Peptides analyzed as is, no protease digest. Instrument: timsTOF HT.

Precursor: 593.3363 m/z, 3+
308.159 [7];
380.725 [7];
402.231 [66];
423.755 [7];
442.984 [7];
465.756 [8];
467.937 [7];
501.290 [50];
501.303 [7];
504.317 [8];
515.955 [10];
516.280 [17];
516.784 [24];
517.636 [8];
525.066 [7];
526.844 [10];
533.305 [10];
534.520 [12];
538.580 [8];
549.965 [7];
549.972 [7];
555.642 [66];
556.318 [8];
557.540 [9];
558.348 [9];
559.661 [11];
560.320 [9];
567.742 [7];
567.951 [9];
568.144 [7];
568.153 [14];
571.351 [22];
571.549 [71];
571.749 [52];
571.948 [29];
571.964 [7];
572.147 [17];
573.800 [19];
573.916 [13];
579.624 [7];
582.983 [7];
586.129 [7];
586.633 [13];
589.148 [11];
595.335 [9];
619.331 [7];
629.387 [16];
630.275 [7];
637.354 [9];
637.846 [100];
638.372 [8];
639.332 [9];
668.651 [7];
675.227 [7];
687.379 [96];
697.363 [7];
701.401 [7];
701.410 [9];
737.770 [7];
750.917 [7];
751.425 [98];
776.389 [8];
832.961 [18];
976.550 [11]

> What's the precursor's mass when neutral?
The value is 1776.987 Da, the product of (m/z − 1.00728) and 3.

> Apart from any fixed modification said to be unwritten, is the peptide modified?
No, none.

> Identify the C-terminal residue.
Threonine, T.

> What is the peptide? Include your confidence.
1. IYKVKDLDNRGLSRT: 99%

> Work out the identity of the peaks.
533.305: y5, 402.231: y7++, 516.280: y9++, 573.800: y10++, 637.846: y11++, 687.379: y12++, 751.425: y13++, 501.290: y13+++, 832.961: y14++, 555.642: y14+++, 504.317: b4